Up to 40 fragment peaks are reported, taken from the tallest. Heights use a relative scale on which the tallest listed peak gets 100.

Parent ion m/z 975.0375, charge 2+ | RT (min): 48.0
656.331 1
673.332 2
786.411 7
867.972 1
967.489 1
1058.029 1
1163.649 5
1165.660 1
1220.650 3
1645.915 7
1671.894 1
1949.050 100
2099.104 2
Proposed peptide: KSWEAAIPVYNSIVLMK
Match confidence: about even
Runners-up: none found
Observed mass: 1948.060 Da
Identified fragments:
656.331 1 unassigned
673.332 2 b6
786.411 7 b7
867.972 1 unassigned
967.489 1 unassigned
1058.029 1 unassigned
1163.649 5 y10
1165.660 1 unassigned
1220.650 3 unassigned
1645.915 7 unassigned
1671.894 1 b15
1949.050 100 prec
2099.104 2 unassigned

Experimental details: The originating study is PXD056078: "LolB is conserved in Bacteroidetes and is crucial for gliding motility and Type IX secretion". Sample origin: Flavobacterium johnsoniae. The protein sample was treated with trypsin for digestion. For these measurements the instrument was timsTOF Pro.